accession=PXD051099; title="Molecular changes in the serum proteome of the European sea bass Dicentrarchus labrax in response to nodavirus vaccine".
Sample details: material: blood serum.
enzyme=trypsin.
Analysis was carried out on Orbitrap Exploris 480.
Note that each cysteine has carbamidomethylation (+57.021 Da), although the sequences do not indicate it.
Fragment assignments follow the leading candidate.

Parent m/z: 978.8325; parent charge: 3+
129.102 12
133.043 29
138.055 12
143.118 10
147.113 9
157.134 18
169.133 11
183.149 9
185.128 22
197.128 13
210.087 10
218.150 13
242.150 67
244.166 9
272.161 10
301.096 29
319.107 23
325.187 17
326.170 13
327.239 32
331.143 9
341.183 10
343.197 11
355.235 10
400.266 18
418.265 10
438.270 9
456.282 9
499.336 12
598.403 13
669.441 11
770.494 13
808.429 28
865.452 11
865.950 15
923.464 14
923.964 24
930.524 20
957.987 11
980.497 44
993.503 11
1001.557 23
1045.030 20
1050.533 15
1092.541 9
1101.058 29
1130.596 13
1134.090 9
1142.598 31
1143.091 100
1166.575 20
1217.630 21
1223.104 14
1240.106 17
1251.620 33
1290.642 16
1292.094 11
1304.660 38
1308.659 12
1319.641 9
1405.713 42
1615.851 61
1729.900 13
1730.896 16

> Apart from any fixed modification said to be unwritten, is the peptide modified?
No, none to report.

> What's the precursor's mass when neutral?
It is 2933.476 Da, since (m/z − 1.00728) × 3 gives that value.

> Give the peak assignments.
147.11  y1
244.17  y2
400.27  y3
499.34  y4
598.40  y5
669.44  y6
770.49  y7
930.52  y8
1001.56  y9
1130.60  y10
1217.63  y11
1304.66  y12
1405.71  y13
1615.85  y15
808.43  y15++
1729.90  y16
865.45  y16++
957.99  y18++
993.50  y19++
1050.53  y20++
1101.06  y21++
1166.58  y22++
1240.11  y23++
1290.64  y24++
185.13  b2
242.15  b3
355.24  b4
456.28  b5
1319.64  b13
129.10  y1-H2O
1092.54  y21-NH3++
438.27  b5-H2O
157.13  a2
327.24  a4
272.16  internal-GLT
325.19  internal-NPL
343.20  internal-AGLT
133.04  imm. C(cam)
865.95  y16++ isotope
1730.90  y16 isotope

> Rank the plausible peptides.
LAGLTFMTNANANPLTSSEACTAVVRPK [99%]

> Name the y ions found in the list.
y1, y2, y3, y4, y5, y6, y7, y8, y9, y10, y11, y12, y13, y15, y16, y18, y19, y20, y21, y22, y23 and y24.